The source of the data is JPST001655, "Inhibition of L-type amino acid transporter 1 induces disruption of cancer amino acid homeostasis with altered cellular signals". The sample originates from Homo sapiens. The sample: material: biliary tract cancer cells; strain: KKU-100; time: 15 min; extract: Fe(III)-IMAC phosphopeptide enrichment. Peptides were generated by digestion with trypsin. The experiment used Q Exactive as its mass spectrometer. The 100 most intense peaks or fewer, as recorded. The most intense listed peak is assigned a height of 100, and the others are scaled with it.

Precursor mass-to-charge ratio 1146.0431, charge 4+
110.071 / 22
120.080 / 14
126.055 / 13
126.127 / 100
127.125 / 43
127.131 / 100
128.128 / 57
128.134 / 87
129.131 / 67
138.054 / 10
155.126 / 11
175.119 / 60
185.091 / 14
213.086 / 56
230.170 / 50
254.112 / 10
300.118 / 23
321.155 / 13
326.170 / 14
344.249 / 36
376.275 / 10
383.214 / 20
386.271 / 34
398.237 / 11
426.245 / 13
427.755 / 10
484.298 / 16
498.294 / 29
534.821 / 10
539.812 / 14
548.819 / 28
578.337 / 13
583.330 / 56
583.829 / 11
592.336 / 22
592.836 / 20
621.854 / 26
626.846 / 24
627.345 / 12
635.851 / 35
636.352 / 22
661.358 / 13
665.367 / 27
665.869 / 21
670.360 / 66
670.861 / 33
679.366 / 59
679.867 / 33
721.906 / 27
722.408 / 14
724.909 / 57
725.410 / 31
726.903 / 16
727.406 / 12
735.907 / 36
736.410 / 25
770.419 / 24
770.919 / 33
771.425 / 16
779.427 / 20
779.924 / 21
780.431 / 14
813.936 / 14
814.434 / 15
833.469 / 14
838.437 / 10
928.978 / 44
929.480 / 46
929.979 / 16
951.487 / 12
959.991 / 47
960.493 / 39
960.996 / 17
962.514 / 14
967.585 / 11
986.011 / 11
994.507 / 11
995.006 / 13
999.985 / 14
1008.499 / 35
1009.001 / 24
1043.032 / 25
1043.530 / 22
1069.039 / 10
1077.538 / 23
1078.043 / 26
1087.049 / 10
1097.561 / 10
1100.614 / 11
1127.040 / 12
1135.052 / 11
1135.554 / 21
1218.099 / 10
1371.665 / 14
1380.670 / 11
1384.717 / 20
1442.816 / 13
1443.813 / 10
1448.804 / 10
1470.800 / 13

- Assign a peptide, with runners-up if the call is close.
  [TMT6plex]-RPPSQSLTSSSLSSPDIFDS[Phospho]PS[Phospho]PEEDK[TMT6plex]EEHISLAHR
P(correct): 95%

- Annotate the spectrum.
  y1 175.119
y3 383.214
y5 583.330
y7 833.469
y8 962.514
y10 1448.804
y10++ 724.909
y14++ 959.991
b1 386.271
b5++ 398.237
b7++ 498.294
b8++ 548.819
b9++ 592.336
b10++ 635.851
b11++ 679.366
b12 1470.800
b12++ 735.907
b13++ 779.427
b16++ 928.978
y12-NH3++ 838.437
y14-NH3++ 951.487
y15-H3PO4++ 994.507
y16-H3PO4++ 1043.032
b8-H2O++ 539.812
b10-H2O++ 626.846
b11-H2O++ 670.360
b12-H2O++ 726.903
b13-H2O++ 770.419
b13-NH3++ 770.919
b14-H2O++ 813.936
a12 1442.816
int(PS) 185.091
int(PD) 213.086
int(SPD) 300.118
int(PDI) 326.170
immonium H 110.071
immonium F 120.080
whole tag 230.170
tag reporter 126.127
tag reporter 127.125
tag reporter 127.131
tag reporter 128.128
tag reporter 128.134
tag reporter 129.131
b9++ M+1 592.836
b10-H2O++ M+1 627.345
b10++ M+1 636.352
b11-H2O++ M+1 670.861
b11++ M+1 679.867
y10++ M+1 725.410
b12-H2O++ M+1 727.406
b12++ M+1 736.410
b13-NH3++ M+1 771.425
b13++ M+1 779.924
b13++ M+2 780.431
b14-H2O++ M+1 814.434
b16++ M+1 929.480
b16++ M+2 929.979
y14++ M+1 960.493
y14++ M+2 960.996
y15-H3PO4++ M+1 995.006
y16-H3PO4++ M+1 1043.530
a12 M+1 1443.813

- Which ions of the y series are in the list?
  y1, y3, y5, y7, y8, y10 and y14.